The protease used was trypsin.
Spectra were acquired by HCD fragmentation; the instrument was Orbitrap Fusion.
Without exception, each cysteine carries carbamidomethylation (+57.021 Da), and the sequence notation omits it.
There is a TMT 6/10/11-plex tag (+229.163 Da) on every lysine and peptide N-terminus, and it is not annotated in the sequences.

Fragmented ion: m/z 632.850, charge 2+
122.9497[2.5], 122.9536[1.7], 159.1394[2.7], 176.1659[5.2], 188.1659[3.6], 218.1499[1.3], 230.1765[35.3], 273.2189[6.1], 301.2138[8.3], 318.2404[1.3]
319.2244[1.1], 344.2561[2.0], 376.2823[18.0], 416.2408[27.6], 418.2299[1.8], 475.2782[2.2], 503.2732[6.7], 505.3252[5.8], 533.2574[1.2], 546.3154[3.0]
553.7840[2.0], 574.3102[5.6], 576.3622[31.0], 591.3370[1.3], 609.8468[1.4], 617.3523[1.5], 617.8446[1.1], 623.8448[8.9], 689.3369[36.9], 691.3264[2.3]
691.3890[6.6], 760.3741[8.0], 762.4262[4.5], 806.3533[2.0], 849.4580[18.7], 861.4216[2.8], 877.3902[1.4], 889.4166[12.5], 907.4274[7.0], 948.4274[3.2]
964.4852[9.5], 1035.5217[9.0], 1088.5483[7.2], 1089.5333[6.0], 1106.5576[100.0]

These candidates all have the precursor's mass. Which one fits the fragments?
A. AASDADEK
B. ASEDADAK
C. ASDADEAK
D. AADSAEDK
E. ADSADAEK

Answer: E

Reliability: 0.99
Interpreted peaks: 273.2189 [a1]; 301.2138 [b1]; 376.2823 [y1]; 416.2408 [b2]; 475.2782 [a3]; 503.2732 [b3]; 505.3252 [y2]; 546.3154 [a4]; 574.3102 [b4]; 576.3622 [y3]; 623.8448 [precursor-H2O^2+]; 689.3369 [b5]; 691.3890 [y4]; 760.3741 [b6]; 762.4262 [y5]; 849.4580 [y6]; 861.4216 [a7]; 889.4166 [b7]; 964.4852 [y7]